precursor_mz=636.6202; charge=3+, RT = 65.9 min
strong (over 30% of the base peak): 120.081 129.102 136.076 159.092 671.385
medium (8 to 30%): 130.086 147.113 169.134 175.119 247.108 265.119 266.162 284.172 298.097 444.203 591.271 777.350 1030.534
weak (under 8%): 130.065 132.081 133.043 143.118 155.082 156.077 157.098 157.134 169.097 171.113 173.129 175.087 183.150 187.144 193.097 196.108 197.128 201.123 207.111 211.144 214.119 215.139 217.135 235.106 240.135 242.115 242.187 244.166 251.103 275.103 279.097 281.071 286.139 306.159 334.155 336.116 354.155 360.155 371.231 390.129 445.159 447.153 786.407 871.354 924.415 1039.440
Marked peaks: 129.102 is y(1)-H2O+, 120.081 is immonium F, 136.076 is immonium Y, 159.092 is immonium W, 591.271 is y(4)+, 284.172 is y(2)+, 444.203 is y(3)+, 147.113 is y(1)+, 266.162 is y(2)-H2O+, 130.086 is y(1)-NH3+, 298.097 is int. C[Carbamidomethyl]H, 777.350 is y(5)+, 279.097 is int. YD, 924.415 is y(6)+, 242.187 is b(2)+, 1039.440 is y(7)+, 133.043 is immonium C(cam), 334.155 is int. FW, 371.231 is b(3)+, 306.159 is int. FW-CO, 251.103 is int. YD-CO
Top candidate: LKEYDGYDFWFC[Carbamidomethyl]HK, probability 99%
Elemental formula: C91H118N20O24S | Theoretical neutral mass: 1906.8349 Da | Mass error: +2.0 ppm | Bonds covered: 9 of 13 | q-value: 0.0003 | Order not shown by the fragments: L1-K2, Y4-Y7

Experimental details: The sample comes from Treponema denticola ATCC 35405. Experimental condition: strain: ATCC 35405. Enzyme used for proteolysis: trypsin. Acquired on Q Exactive with HCD.